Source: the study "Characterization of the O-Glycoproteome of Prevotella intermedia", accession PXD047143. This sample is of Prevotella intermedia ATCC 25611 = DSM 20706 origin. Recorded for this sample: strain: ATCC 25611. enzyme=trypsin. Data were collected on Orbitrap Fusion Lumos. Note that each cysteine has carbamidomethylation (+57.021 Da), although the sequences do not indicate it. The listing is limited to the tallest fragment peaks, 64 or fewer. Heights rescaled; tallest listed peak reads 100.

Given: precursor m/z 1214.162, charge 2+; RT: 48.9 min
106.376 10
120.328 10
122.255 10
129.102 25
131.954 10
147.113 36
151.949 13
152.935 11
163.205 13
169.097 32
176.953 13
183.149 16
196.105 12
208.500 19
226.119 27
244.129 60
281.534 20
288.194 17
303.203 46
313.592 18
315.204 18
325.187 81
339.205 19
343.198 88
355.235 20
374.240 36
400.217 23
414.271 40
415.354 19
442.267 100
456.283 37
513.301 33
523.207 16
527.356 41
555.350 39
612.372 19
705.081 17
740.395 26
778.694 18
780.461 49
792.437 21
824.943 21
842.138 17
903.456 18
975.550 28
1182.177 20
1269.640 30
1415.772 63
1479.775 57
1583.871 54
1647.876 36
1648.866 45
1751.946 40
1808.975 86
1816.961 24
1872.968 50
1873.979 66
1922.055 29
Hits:
  DKVVIGPAPAPITEYELM(+15.99)IAGVK: confident, 99%
Elemental formula: C111H183N25O33S | Intensity explained: 72% | Cleavages seen: 11 of 22 | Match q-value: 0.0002 | Precursor neutral mass: 2426.309 Da | Order taken from the database: D1-K2, P7-A8, P9-A10, P11-I12, T13-I19, G21-V22
Ion assignments:
129.10	y1-H2O
147.11	y1
169.10	PA internal
226.12	b2-H2O
244.13	b2
303.20	y3
315.20	a3
325.19	b3-H2O
339.21	IGPA internal
343.20	b3
374.24	y4
414.27	a4
442.27	b4
523.21	TEYE internal
527.36	a5
555.35	b5
612.37	b6
740.40	y13 2+
780.46	b8
975.55	y9-CH4SO
1269.64	y11
1415.77	y13-CH4SO
1479.78	y13
1583.87	y15-CH4SO
1647.88	y15
1648.87	y15 isotope
1808.98	y18-CH4SO
1872.97	y18
1873.98	y18 isotope
1922.06	y19-CH4SO